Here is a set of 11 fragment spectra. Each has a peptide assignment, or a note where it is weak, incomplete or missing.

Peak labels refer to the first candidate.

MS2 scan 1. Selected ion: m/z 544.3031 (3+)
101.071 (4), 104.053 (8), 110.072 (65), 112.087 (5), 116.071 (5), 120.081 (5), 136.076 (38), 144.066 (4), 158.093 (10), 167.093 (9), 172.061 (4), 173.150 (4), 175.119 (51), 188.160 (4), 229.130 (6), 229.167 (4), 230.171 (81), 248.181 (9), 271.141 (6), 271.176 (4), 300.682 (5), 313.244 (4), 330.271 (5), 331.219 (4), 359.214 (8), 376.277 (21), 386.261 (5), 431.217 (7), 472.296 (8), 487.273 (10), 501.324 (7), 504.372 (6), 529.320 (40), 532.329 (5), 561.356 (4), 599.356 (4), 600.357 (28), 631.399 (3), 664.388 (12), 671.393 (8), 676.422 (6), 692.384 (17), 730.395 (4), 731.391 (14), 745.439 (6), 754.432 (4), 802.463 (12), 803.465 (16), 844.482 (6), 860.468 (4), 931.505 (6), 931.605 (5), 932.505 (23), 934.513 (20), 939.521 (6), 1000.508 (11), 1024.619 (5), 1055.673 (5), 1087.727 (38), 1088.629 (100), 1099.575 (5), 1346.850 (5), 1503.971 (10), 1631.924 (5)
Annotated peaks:
  175.12 y1
  532.33 y4
  631.40 y5
  745.44 y6
  802.46 y7
  939.52 y8
  529.32 b2
  692.38 b3
  1000.51 b6
  1099.58 b7
  158.09 y1-NH3
  271.18 y2-NH3
  501.32 a2
  664.39 a3
  271.14 internal GNV
  104.05 Imm-M
  110.07 Imm-H
  112.09 Imm-R-NH3
  136.08 Imm-Y
  230.17 tag ion
Likeliest peptide: [TMT6plex]-AK[Succinyl]YHGNVMLLR (prob. 90%)
Mods: a TMT 6/10/11-plex tag on the N-terminus and succinylation on K2 | Calculated mass: 1629.8864 Da | Intensity explained: 46% | Taxon: Homo sapiens | Precursor neutral mass: 1629.887 Da | Order not fixed by the main ion series: A1-K2, M8-L10

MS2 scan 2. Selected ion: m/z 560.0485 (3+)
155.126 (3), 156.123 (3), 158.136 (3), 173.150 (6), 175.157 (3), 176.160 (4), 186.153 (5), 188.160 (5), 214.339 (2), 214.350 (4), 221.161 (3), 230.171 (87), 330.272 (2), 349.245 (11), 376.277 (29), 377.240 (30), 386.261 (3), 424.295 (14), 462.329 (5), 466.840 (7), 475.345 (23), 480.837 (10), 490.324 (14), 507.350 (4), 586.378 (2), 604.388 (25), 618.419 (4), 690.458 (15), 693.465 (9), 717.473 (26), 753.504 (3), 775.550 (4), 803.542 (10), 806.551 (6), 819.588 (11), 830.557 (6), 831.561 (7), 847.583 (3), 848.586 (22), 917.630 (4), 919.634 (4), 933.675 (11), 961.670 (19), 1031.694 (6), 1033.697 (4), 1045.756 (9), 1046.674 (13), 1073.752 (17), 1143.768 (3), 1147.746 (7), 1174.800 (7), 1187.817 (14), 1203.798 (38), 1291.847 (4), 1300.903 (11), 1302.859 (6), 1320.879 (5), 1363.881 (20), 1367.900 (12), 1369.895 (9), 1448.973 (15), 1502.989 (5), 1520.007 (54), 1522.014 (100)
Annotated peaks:
  376.28 y1
  475.35 y2
  604.39 y3
  717.47 y4
  830.56 y5
  1187.82 y6
  1300.90 y7
  377.24 b1
  490.32 b2
  847.58 b3
  424.30 b3++
  480.84 b4++
  1073.75 b5
  586.38 y3-H2O
  349.25 a1
  462.33 a2
  819.59 a3
  1045.76 a5
  230.17 tag ion
  831.56 y5 isotope
  848.59 b3 isotope
Likeliest peptide: [TMT6plex]-FIK[TMT6plex]IIEVK[TMT6plex] picked at isotope +1 (prob. 99%)
Mods: a TMT 6/10/11-plex tag on the N-terminus, a TMT 6/10/11-plex tag on K3 and a TMT 6/10/11-plex tag on K8 | Calculated mass: 1676.1209 Da | Intensity explained: 45% | Taxon: Homo sapiens | Precursor neutral mass: 1677.124 Da (M+1 peak) | Order not fixed by the main ion series: none

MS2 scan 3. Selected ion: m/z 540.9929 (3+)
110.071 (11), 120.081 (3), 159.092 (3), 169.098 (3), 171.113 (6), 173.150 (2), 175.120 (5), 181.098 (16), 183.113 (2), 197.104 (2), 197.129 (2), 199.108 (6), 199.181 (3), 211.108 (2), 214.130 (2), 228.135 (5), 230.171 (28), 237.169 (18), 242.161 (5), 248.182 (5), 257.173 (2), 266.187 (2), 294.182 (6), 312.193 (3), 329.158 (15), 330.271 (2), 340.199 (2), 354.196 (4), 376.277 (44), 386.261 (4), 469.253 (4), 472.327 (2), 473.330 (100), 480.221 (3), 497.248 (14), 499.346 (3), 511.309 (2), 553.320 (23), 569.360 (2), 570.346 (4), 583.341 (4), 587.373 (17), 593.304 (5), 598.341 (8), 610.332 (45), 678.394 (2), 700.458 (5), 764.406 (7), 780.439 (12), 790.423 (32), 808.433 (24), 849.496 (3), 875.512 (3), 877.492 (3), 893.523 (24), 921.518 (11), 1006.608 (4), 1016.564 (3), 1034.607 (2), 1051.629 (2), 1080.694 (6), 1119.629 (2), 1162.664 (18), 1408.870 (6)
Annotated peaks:
  376.28 y1
  473.33 y2
  237.17 y2++
  587.37 y3
  700.46 y4
  214.13 b2
  329.16 b3
  497.25 b5
  610.33 b6
  354.20 b7++
  808.43 b8
  921.52 b9
  1034.61 b10
  569.36 y3-H2O
  570.35 y3-NH3
  197.10 b2-NH3
  480.22 b5-NH3
  593.30 b6-NH3
  790.42 b8-H2O
  469.25 a5
  780.44 a8
  893.52 a9
  1006.61 a10
  169.10 internal PA
  171.11 internal PT-CO
  181.10 internal PT-H2O
  199.11 internal PT
  228.14 internal LN
  294.18 internal LPT-H2O
  312.19 internal LPT
  230.17 tag ion
Likeliest peptide: GRDPALPTLLNPK[TMT6plex] (prob. 99%)
Mods: a TMT 6/10/11-plex tag on K13 | Calculated mass: 1619.9562 Da | Intensity explained: 76% | Taxon: Homo sapiens | Precursor neutral mass: 1619.957 Da | Order not fixed by the main ion series: G1-R2, P4-A5

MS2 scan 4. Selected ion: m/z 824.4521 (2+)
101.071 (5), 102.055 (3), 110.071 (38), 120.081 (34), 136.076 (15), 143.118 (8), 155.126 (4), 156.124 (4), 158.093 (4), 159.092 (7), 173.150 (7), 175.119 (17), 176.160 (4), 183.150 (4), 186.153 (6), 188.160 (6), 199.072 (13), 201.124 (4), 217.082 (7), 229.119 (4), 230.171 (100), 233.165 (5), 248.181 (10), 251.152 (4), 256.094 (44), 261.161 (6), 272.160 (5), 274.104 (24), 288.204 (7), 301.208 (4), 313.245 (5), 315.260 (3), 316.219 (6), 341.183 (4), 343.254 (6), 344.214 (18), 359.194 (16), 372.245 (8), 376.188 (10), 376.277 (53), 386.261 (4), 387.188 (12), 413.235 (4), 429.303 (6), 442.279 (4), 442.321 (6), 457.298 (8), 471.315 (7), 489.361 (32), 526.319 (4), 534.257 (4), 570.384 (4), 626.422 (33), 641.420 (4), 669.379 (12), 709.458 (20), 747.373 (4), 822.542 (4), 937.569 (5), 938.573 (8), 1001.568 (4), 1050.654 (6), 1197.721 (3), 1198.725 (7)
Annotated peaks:
  376.28 y1
  489.36 y2
  626.42 y3
  1001.57 y6
  217.08 b2
  274.10 b3
  387.19 b4
  534.26 b5
  709.46 y4-CH4SO
  822.54 y5-CH4SO
  937.57 y6-CH4SO
  1050.65 y7-CH4SO
  1197.72 y8-CH4SO
  199.07 b2-H2O
  256.09 b3-H2O
  359.19 a4
  201.12 internal LD-CO
  229.12 internal LD
  233.17 internal IF-CO
  251.15 internal HL
  261.16 internal IF
  272.16 internal TGI
  376.19 internal FLD
  110.07 Imm-H
  120.08 Imm-F
  230.17 tag ion
Likeliest peptide: DTGIFLDLM[Oxidation]HLK[TMT6plex] (prob. 99%)
Mods: oxidation on M9 and a TMT 6/10/11-plex tag on K12 | Calculated mass: 1646.8905 Da | Intensity explained: 67% | Taxon: Homo sapiens | Precursor neutral mass: 1646.890 Da | Order not fixed by the main ion series: D1-T2, D7-M9

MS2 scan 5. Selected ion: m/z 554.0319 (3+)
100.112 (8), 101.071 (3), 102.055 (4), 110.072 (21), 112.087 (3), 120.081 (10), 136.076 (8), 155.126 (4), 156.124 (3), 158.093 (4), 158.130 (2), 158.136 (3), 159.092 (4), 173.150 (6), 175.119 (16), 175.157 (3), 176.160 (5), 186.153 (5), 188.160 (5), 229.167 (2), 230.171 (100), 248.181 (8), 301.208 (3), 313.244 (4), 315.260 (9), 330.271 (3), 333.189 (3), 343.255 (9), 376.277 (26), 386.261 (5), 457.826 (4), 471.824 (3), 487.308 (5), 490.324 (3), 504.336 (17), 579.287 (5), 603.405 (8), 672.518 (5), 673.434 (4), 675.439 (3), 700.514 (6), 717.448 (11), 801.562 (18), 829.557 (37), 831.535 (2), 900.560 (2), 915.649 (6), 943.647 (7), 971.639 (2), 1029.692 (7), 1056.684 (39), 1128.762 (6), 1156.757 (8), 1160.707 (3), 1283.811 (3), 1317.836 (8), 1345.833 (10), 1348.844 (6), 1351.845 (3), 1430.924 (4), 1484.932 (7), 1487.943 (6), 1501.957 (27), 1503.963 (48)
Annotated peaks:
  376.28 y1
  504.34 y2
  603.41 y3
  717.45 y4
  343.26 b1
  700.51 b2
  829.56 b3
  471.82 b4++
  1056.68 b5
  1283.81 b7
  487.31 y2-NH3
  315.26 a1
  672.52 a2
  801.56 a3
  101.07 Imm-Q
  102.06 Imm-E
  230.17 tag ion
Likeliest peptide: [TMT6plex]-IK[TMT6plex]EINVQK[TMT6plex] picked at isotope +1 (prob. 99%)
Mods: a TMT 6/10/11-plex tag on the N-terminus, a TMT 6/10/11-plex tag on K2 and a TMT 6/10/11-plex tag on K8 | Calculated mass: 1658.0699 Da | Intensity explained: 49% | Taxon: Homo sapiens | Precursor neutral mass: 1659.074 Da (M+1 peak) | Order not fixed by the main ion series: none

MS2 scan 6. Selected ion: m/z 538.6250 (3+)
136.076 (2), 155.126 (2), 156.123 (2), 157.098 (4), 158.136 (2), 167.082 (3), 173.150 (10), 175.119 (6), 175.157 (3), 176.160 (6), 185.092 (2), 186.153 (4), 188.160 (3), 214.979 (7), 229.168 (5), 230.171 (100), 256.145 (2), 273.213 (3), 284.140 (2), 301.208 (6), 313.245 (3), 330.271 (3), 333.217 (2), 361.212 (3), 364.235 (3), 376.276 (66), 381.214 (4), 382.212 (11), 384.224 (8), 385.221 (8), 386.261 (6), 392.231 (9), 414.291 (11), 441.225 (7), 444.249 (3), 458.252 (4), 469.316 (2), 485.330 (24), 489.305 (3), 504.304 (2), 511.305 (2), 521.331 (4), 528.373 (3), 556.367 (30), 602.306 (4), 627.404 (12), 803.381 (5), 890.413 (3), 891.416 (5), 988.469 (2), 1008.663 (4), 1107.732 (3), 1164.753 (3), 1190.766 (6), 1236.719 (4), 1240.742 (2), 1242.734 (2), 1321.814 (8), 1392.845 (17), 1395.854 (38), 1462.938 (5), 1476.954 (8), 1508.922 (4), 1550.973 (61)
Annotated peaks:
  175.12 y1
  458.25 y3
  602.31 y5
  803.38 y7
  890.41 y8
  301.21 b1
  414.29 b2
  485.33 b3
  556.37 b4
  627.40 b5
  441.23 y3-NH3
  273.21 a1
  528.37 a4
  230.17 tag ion
Likeliest peptide: [TMT6plex]-ALAAAPSSNGSPWR (prob. 99%)
Mods: a TMT 6/10/11-plex tag on the N-terminus | Calculated mass: 1612.8524 Da | Intensity explained: 37% | Taxon: Homo sapiens | Precursor neutral mass: 1612.853 Da | Order not fixed by the main ion series: S8-N9, G10-S11, P12-W13

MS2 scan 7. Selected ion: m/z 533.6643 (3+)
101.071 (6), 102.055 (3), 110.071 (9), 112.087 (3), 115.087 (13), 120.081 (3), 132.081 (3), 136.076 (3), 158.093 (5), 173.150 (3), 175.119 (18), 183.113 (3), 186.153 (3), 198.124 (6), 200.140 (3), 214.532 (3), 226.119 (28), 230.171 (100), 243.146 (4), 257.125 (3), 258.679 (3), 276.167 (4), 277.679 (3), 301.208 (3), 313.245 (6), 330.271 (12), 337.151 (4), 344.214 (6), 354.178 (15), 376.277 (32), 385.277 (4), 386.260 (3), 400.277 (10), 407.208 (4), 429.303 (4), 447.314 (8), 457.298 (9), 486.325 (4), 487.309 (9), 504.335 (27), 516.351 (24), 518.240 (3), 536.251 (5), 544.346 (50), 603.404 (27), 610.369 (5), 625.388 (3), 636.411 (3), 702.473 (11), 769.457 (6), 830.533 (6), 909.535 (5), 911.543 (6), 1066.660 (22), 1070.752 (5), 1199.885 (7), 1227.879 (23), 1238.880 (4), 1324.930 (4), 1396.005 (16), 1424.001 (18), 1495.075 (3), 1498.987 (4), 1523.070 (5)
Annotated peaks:
  376.28 y1
  504.34 y2
  603.40 y3
  702.47 y4
  830.53 y5
  544.35 b2
  769.46 b4
  486.33 y2-H2O
  487.31 y2-NH3
  330.27 a1
  516.35 a2
  354.18 internal PQQ
  101.07 Imm-Q
  230.17 tag ion
Likeliest peptide: K[TMT6plex]WPQQVVQK[TMT6plex] (prob. 95%)
Mods: a TMT 6/10/11-plex tag on K1 and a TMT 6/10/11-plex tag on K9 | Calculated mass: 1597.9710 Da | Intensity explained: 50% | Taxon: Homo sapiens | Precursor neutral mass: 1597.971 Da | Order not fixed by the main ion series: K1-W2, P3-Q4

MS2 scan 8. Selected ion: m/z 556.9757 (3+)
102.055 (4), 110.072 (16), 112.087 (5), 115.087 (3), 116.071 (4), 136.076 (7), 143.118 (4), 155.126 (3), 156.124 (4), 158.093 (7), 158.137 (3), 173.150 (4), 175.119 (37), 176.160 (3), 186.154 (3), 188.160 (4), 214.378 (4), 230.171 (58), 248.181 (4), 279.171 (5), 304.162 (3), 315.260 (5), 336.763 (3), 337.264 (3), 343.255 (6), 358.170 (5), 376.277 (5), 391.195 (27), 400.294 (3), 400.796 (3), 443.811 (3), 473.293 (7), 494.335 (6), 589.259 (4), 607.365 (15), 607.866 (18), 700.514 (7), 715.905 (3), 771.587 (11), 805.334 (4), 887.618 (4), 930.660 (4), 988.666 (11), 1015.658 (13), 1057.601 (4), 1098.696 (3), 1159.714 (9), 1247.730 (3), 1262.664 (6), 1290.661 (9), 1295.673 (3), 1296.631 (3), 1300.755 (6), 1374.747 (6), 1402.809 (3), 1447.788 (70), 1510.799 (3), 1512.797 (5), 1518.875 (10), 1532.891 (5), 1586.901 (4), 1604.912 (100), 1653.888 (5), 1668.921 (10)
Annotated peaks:
  175.12 y1
  304.16 y2
  391.20 y3
  343.26 b1
  700.51 b2
  400.29 b3++
  443.81 b4++
  1015.66 b5
  158.09 y1-NH3
  589.26 y5-CH4SO
  805.33 y7-CH4SO
  1098.70 b6-CH4SO
  1300.76 b8-CH4SO
  315.26 a1
  771.59 a3
  102.06 Imm-E
  112.09 Imm-R-NH3
  230.17 tag ion
  400.80 b3++ isotope
Likeliest peptide: [TMT6plex]-LK[TMT6plex]VSEM[Oxidation]DSER picked at isotope +1 (prob. 99%)
Mods: a TMT 6/10/11-plex tag on the N-terminus, a TMT 6/10/11-plex tag on K2 and oxidation on M6 | Calculated mass: 1666.8966 Da | Intensity explained: 34% | Taxon: Homo sapiens | Precursor neutral mass: 1667.905 Da (M+1 peak) | Order not fixed by the main ion series: M6-D7

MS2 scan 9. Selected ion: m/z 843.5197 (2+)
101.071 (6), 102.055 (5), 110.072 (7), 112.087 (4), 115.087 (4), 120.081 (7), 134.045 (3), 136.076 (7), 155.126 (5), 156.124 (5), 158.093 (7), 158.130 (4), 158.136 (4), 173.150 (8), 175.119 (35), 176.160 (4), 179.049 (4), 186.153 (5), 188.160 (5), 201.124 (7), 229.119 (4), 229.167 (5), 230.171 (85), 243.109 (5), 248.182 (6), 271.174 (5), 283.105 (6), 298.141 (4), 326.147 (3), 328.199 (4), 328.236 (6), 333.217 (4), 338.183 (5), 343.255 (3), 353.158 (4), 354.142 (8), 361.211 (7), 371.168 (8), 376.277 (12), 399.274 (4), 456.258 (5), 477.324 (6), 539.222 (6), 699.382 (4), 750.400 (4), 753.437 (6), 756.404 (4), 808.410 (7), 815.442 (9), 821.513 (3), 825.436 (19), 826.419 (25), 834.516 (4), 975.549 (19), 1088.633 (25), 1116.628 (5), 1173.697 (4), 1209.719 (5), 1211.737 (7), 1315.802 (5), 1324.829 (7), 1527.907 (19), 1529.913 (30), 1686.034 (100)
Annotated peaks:
  376.28 y1
  477.32 y2
  753.44 y4
  1211.74 y6
  1324.83 y7
  361.21 b1
  333.22 a1
  102.06 Imm-E
  120.08 Imm-F
  230.17 tag ion
Likeliest peptide: [TMT6plex]-MLTK[TMT6plex]FETK[TMT6plex] picked at isotope +1 (prob. 80%)
Precursor neutral mass: 1685.025 Da (M+1 peak)

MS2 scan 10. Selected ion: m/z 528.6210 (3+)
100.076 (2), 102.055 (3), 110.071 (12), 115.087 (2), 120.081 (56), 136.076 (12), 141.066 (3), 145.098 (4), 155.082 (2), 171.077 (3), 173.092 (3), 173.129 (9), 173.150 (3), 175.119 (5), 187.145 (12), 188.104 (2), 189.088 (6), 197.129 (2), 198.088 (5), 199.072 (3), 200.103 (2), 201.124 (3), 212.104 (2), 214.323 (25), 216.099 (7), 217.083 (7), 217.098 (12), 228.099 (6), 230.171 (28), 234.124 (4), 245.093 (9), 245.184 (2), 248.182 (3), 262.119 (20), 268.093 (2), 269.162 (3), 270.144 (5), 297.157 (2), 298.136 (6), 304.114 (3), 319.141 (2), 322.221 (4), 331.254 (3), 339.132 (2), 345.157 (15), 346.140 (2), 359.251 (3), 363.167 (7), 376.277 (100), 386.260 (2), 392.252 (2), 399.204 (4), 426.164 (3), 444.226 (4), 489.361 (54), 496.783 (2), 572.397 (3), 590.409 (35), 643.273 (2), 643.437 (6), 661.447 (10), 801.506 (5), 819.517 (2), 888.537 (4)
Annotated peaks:
  376.28 y1
  489.36 y2
  245.18 y2++
  590.41 y3
  661.45 y4
  819.52 y6
  262.12 b2
  363.17 b3
  359.25 y1-NH3
  572.40 y3-H2O
  643.44 y4-H2O
  322.22 y4-H2O++
  801.51 y6-H2O
  888.54 y7-H2O
  245.09 b2-NH3
  345.16 b3-H2O
  346.14 b3-NH3
  444.23 b4-H2O
  234.12 a2
  145.10 internal TA-CO
  155.08 internal TA-H2O
  173.09 internal TA
  173.13 internal TV-CO
  188.10 internal NT-CO
  189.09 internal SE-CO
  198.09 internal NT-H2O
  199.07 internal SE-H2O
  201.12 internal TV
  216.10 internal NT
  217.08 internal SE
  304.11 internal SES
  102.06 Imm-E
  120.08 Imm-F
  230.17 tag ion
Likeliest peptide: FNTVSESGTATLK[TMT6plex] (prob. 99%)
Mods: a TMT 6/10/11-plex tag on K13 | Calculated mass: 1582.8405 Da | Intensity explained: 75% | Taxon: Homo sapiens | Precursor neutral mass: 1582.841 Da | Order not fixed by the main ion series: F1-N2, V4-S7, G8-T9

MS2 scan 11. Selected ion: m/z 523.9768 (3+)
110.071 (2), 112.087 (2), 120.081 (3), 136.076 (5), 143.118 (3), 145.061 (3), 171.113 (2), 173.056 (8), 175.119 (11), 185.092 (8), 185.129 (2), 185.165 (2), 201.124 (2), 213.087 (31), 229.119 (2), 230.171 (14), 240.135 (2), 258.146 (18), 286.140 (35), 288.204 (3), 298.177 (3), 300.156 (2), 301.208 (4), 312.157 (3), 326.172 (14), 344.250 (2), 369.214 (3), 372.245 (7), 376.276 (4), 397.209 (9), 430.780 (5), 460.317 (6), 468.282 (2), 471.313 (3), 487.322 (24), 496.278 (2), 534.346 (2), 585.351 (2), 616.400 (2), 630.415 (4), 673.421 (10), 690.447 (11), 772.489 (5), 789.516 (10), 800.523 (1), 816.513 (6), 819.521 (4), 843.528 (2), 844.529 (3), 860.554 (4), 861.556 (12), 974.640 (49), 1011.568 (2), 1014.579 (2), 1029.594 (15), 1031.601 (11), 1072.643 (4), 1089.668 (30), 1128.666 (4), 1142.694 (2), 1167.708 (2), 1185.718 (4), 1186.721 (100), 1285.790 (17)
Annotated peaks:
  175.12 y1
  690.45 y4
  789.52 y5
  860.55 y6
  430.78 y6++
  487.32 y7++
  1185.72 y9
  173.06 b2
  286.14 b3
  616.40 y3-NH3
  673.42 y4-NH3
  772.49 y5-NH3
  843.53 y6-NH3
  1167.71 y9-H2O
  145.06 a2
  258.15 a3
  300.16 internal DIA
  312.16 internal VPD
  326.17 internal PDI
  397.21 internal PDIA
  496.28 internal PDIAV
  112.09 Imm-R-NH3
  230.17 tag ion
Likeliest peptide: DGIVPDIAVGTK[TMT6plex]R (prob. 99%)
Mods: a TMT 6/10/11-plex tag on K12 | Calculated mass: 1568.9089 Da | Intensity explained: 35% | Taxon: Homo sapiens | Precursor neutral mass: 1568.909 Da | Order not fixed by the main ion series: D1-G2, P5-D6, G10-K12

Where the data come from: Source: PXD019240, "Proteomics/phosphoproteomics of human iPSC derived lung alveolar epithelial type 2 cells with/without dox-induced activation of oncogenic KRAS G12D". The specimen is from Homo sapiens. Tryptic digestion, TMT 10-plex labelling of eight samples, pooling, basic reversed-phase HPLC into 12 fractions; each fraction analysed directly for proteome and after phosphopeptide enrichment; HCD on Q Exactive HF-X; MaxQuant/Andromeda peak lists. Peptides were produced with trypsin as the protease. Which instrument? Q Exactive HF-X. Processing: isotope clusters collapsed and converted to charge 1; other peaks left as measured.